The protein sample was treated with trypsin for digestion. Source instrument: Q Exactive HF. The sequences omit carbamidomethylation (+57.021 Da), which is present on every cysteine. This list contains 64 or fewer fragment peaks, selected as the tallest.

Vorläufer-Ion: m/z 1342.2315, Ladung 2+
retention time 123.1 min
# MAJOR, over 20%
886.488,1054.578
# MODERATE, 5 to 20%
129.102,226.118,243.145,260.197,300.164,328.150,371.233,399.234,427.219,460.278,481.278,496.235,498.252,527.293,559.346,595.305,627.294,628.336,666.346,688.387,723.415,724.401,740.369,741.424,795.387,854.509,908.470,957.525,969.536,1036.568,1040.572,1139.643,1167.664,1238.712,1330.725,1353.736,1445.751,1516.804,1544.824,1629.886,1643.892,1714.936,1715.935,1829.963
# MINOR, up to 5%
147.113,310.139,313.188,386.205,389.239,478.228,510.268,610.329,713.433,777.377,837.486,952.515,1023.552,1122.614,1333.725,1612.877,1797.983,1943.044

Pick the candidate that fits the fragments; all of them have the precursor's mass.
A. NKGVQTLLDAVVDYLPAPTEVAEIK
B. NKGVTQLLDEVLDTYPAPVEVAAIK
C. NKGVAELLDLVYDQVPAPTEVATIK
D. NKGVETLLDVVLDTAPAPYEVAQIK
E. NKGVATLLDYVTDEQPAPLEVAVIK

NKGVQTLLDAVVDYLPAPTEVAEIK (A).

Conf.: 99%
Peak labels: y(1) 147.113 | y(2) 260.197 | y(3) 389.239 | y(4) 460.278 | y(5) 559.346 | y(6) 688.387 | y(8) 886.488 | y(9) 957.525 | y(10) 1054.578 | y(11) 1167.664 | y(12) 1330.725 | y(13) 1445.751 | y(14) 1544.824 | y(15) 1643.892 | y(16) 1714.936 | y(17) 1829.963 | y(18) 1943.044 | b(2) 243.145 | b(3) 300.164 | b(4) 399.234 | b(5) 527.293 | b(6) 628.336 | b(7) 741.424 | b(8) 854.509 | b(9) 969.536 | b(10) 1040.572 | b(11) 1139.643 | b(12) 1238.712 | b(13) 1353.736 | b(14) 1516.804 | b(15) 1629.886 | b(17) 1797.983 | y(1)-H2O 129.102 | y(3)-H2O 371.233 | y(10)-H2O 1036.568 | b(2)-NH3 226.118 | b(5)-NH3 510.268 | b(6)-H2O 610.329 | b(7)-H2O 723.415 | b(7)-NH3 724.401 | b(8)-NH3 837.486 | b(9)-NH3 952.515 | b(10)-NH3 1023.552 | b(11)-NH3 1122.614 | a(7) 713.433 | precursor-NH3++ 1333.725 | internal PTE-H2O 310.139 | internal PTE 328.150 | internal GVQT 386.205 | internal PTEV 427.219 | internal PTEVA 498.252 | internal PAPTEV 595.305 | internal PTEVAE 627.294 | y(16) isotope 1715.935